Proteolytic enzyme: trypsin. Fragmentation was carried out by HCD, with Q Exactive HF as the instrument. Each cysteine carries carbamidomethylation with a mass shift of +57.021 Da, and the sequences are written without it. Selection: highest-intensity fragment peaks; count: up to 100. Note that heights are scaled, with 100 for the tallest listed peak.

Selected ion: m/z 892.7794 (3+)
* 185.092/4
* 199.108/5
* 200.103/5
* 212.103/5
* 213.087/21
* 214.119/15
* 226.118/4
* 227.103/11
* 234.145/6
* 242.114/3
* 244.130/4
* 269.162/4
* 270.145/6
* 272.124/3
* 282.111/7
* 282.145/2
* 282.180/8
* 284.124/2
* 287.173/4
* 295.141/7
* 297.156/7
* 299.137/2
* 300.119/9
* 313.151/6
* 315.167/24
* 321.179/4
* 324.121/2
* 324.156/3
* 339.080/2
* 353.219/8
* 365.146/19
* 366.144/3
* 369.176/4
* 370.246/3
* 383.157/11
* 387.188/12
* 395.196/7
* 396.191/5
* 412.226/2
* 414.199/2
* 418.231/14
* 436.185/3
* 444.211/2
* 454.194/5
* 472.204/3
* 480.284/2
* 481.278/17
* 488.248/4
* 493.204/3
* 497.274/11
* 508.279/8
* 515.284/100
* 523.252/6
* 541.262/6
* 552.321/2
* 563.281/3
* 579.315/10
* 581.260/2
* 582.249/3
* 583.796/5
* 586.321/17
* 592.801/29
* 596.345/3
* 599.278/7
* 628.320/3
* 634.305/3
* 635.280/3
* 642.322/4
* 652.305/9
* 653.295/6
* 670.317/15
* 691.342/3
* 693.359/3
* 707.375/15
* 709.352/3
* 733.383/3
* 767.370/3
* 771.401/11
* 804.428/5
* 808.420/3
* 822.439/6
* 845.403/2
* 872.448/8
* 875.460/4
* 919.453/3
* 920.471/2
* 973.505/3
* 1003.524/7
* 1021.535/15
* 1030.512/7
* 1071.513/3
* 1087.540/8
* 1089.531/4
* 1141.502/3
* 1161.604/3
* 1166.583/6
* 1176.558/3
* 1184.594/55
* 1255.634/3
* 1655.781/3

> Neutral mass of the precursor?
It is 2675.316 Da, since (m/z − 1.00728) × 3 gives that value.

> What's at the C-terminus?
It is lysine (K).

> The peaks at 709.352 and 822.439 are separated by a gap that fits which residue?
Difference 113.087, in line with leucine or isoleucine (L/I) (residue mass 113.084).

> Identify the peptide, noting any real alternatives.
AAATPEPALAQPDSTAPGGTTGQAPPSSK
Confidence in the match: 99%

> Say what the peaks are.
y2 = 234.145; y3 = 321.179; y4 = 418.231; y5 = 515.284; y6 = 586.321; y8 = 771.401; y9 = 872.448; y10 = 973.505; y11 = 1030.512; y12 = 1087.540; y13 = 1184.594; y13(2+) = 592.801; y14 = 1255.634; y14(2+) = 628.320; y18 = 1655.781; b3 = 214.119; b4 = 315.167; b6 = 541.262; b8 = 709.352; b9 = 822.439; b11 = 1021.535; y5-H2O = 497.274; y13-H2O = 1166.583; y13-H2O(2+) = 583.796; b4-H2O = 297.156; b6-H2O = 523.252; b8-H2O = 691.342; b9-H2O = 804.428; b10-H2O = 875.460; b11-H2O = 1003.524; a4 = 287.173; internal PS = 185.092; internal TP = 199.108; internal AQ = 200.103; internal PGG = 212.103; internal PD = 213.087; internal QP = 226.118; internal PE = 227.103; internal AAT = 244.130; internal ATP = 270.145; internal PSS = 272.124; internal PDS-H2O = 282.111; internal PPS = 282.145; internal PAL = 282.180; internal PDS = 300.119; internal PGGT = 313.151; internal PEP = 324.156; internal PALA = 353.219; internal PPSS = 369.176; internal PEPA = 395.196; internal PGGTT = 414.199; internal PDSTA = 472.204; internal PALAQ = 481.278; internal PEPAL = 508.279; internal PEPALA = 579.315

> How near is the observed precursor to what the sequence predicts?
The mass error is +4.7 ppm, as the calculated m/z is 892.7752.